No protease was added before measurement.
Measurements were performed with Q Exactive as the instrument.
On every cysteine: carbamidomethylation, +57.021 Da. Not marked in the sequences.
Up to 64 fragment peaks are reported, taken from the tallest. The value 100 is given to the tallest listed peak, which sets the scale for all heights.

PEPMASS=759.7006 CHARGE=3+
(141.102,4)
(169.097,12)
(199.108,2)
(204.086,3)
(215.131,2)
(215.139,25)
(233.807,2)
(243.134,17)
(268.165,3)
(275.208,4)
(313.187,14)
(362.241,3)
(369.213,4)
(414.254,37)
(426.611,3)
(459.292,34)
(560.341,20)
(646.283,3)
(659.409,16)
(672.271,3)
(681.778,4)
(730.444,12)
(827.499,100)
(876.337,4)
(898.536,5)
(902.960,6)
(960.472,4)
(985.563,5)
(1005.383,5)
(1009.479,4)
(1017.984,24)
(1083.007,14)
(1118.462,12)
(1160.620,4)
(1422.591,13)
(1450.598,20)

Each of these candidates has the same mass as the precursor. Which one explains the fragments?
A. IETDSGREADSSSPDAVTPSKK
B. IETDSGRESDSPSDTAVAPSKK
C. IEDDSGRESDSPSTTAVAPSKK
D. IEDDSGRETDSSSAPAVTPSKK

Answer: D
Ion matches (b and y): 8 for A, 5 for B, 7 for C and 16 for D.

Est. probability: 99%
Ions assigned: 275.21 y_2 | 362.24 y_3 | 459.29 y_4 | 560.34 y_5 | 659.41 y_6 | 730.44 y_7 | 827.50 y_8 | 414.25 y_8++ | 898.54 y_9 | 985.56 y_10 | 902.96 y_18++ | 960.47 y_19++ | 1017.98 y_20++ | 243.13 b_2 | 1118.46 b_10 | 1450.60 b_14 | 1009.48 y_20-NH3++ | 215.14 a_2 | 1422.59 a_14 | 141.10 AP-CO internal | 169.10 AP internal | 199.11 TP internal | 268.17 PAV internal | 313.19 PSK internal | 369.21 PAVT internal